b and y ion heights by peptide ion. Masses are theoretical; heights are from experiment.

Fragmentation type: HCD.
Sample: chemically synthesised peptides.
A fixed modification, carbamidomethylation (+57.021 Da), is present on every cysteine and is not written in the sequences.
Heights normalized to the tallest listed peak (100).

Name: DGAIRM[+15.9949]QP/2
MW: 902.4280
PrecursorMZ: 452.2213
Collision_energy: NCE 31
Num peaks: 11
116.071 100 y1
173.056 87 b2
244.093 67 b3
244.129 3 y2
330.660 2 b6++
357.177 3 b4
513.278 19 b5
547.266 42 y4
660.350 49 y5
731.387 10 y6
788.372 32 b7

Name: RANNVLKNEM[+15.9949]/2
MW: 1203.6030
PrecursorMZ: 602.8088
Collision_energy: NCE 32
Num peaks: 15
166.053 50 y1
278.154 3 b5++
295.096 9 y2
342.188 4 b3
409.139 19 y3
455.764 32 b8++
456.231 13 b4
520.286 41 b9++
537.234 18 y4
555.300 45 b5
650.318 11 y5
668.384 100 b6
796.479 92 b7
910.522 23 b8
1039.564 9 b9

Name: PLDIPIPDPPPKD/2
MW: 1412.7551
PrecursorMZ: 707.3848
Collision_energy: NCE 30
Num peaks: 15
211.144 12 b2
262.140 2 y2
326.171 58 b3
359.193 5 y3
439.255 21 b4
456.245 12 y4
536.308 6 b5
553.298 100 y5
649.392 5 b6
765.378 7 y7
861.472 11 b8
878.462 2 y8
975.515 26 y9
1088.599 2 y10
1203.626 5 y11

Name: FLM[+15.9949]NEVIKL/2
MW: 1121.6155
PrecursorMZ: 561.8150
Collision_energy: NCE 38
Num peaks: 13
132.102 7 y1
260.197 100 y2
261.160 29 b2
373.281 24 y3
408.195 15 b3
431.739 2 y7++
472.349 12 y4
601.392 5 y5
651.281 19 b5
715.435 16 y6
750.349 5 b6
862.470 26 y7
975.554 5 y8

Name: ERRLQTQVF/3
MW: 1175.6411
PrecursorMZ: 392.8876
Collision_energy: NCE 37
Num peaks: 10
166.086 100 y1
221.630 7 b3++
278.172 5 b4++
286.151 15 b2
342.201 10 b5++
392.725 36 b6++
456.754 73 b7++
555.336 7 b4
784.442 8 b6
912.501 6 b7

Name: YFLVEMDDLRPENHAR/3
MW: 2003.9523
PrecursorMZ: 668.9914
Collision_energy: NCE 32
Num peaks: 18
175.119 9 y1
246.156 2 y2
311.139 50 b2
383.215 2 y3
424.223 13 b3
440.231 2 y7++
496.773 57 y8++
497.258 25 y4
523.292 1 b4
554.286 16 y9++
611.800 6 y10++
677.320 25 y11++
723.353 12 y6
741.841 58 y12++
783.375 4 b6
791.376 72 y13++
847.918 100 y14++
921.452 15 y15++

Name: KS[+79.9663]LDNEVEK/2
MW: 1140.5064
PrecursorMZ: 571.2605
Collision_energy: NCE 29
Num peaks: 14
147.113 100 y1
276.155 68 y2
296.101 16 b2
375.224 34 y3
504.266 18 y4
524.212 16 b4
618.309 66 y5
638.255 5 b5
733.336 42 y6
767.297 26 b6
846.420 90 y7
866.366 18 b7
995.408 21 b8
1013.419 42 y8

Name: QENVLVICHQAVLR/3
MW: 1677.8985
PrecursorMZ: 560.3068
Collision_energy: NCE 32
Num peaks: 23
175.119 32 y1
258.108 12 b2
288.203 14 y2
362.217 39 y6++
372.151 7 b3
387.271 11 y3
442.232 67 y7++
458.309 39 y4
471.220 4 b4
498.774 92 y8++
548.308 83 y9++
584.304 4 b5
586.367 54 y5
604.850 100 y10++
654.384 15 y11++
683.372 3 b6
711.406 17 y12++
723.426 67 y6
775.927 6 y13++
883.457 68 y7
996.541 46 y8
1095.609 14 y9
1208.693 7 y10

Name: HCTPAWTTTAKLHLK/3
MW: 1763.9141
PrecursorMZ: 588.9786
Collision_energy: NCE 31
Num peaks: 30
147.113 55 y1
248.602 7 b4++
260.197 25 y2
284.121 5 b5++
298.097 64 b2
355.240 9 y6++
377.160 14 b6++
397.256 27 y3
399.145 34 b3
405.763 16 y7++
427.684 7 b7++
456.287 27 y8++
506.811 25 y9++
510.340 25 y4
567.234 100 b5
599.851 16 y10++
628.298 5 b11++
638.435 23 y5
683.896 27 y12++
709.472 36 y6
734.420 23 y13++
753.314 36 b6
809.912 14 b14++
810.520 36 y7
814.435 25 y14++
854.361 9 b7
911.567 52 y8
955.409 5 b8
1012.615 39 y9
1198.694 7 y10

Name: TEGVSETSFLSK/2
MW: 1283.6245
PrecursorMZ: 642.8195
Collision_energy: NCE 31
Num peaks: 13
147.113 56 y1
231.098 77 b2
234.145 17 y2
288.119 78 b3
347.229 14 y3
387.187 17 b4
494.297 8 y4
581.329 14 y5
682.377 28 y6
811.420 13 y7
898.452 100 y8
997.520 15 y9
1054.542 71 y10

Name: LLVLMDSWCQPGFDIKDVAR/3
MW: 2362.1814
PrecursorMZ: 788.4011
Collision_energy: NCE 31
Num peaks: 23
175.119 6 y1
227.175 100 b2
246.156 6 y2
326.244 47 b3
345.224 16 y3
408.732 1 y7++
439.328 8 b4
460.251 10 y4
510.777 2 y9++
559.304 27 y10++
588.346 10 y5
701.430 16 y6
703.348 17 y12++
796.388 10 y13++
816.457 11 y7
839.904 23 y14++
897.417 28 y15++
962.938 35 y16++
1019.480 24 y17++
1069.014 15 y18++
1117.600 94 y10
1245.659 8 y11
1405.689 9 y12

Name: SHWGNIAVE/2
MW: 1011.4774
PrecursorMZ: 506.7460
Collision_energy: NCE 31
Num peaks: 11
148.060 82 y1
225.098 12 b2
247.129 59 y2
348.167 12 b6++
383.685 12 b7++
411.178 11 b3
468.199 3 b4
582.242 27 b5
695.326 68 b6
766.363 100 b7
865.432 17 b8